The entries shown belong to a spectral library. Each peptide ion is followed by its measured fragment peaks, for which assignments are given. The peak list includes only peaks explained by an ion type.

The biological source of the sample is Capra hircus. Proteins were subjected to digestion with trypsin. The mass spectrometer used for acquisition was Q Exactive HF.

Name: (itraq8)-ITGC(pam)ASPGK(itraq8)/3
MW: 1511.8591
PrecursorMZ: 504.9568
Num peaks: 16
159.077 9 int. TG
303.197 48 y3^2
305.208 33 cleaved tag
390.297 14 a1
418.292 100 b1
451.314 33 y1
501.330 12 b2-H2O
508.335 83 y2
519.339 19 b2
558.352 11 b3-H2O
576.361 42 b3
605.388 59 y3
692.419 8 y4
722.413 23 a4
750.408 25 b4
821.444 11 b5
Confidence: 90%